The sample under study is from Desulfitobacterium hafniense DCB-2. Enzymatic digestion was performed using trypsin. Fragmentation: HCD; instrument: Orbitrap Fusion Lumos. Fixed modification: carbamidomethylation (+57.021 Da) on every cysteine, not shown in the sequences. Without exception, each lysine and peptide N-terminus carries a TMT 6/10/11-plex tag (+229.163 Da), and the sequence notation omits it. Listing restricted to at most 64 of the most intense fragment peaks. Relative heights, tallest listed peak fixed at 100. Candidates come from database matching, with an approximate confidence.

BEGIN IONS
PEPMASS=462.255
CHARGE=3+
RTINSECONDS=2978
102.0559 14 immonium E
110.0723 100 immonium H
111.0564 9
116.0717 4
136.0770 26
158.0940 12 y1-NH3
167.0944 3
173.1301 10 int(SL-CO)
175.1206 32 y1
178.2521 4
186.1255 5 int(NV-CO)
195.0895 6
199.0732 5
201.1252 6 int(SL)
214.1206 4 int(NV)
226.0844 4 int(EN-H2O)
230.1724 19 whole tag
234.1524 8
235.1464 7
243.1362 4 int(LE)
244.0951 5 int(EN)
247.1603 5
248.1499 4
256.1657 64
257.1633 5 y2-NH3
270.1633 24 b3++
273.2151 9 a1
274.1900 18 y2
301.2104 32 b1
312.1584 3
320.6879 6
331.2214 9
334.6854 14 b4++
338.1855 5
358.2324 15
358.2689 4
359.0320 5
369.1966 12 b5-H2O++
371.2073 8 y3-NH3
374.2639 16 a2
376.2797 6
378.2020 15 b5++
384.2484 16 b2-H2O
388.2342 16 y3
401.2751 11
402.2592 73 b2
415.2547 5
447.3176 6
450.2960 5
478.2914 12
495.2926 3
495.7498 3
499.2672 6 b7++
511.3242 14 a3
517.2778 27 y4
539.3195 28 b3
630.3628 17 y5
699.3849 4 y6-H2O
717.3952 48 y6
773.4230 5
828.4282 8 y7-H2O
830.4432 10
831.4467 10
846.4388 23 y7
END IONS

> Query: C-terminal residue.
Arginine, written R.

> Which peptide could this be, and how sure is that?
ATHQ(+0.98)SLENVR
Confidence in the match: 0.99

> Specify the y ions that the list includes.
y1, y2, y3, y4, y5, y6 and y7.

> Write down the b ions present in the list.
b1, b2, b3, b4, b5 and b7.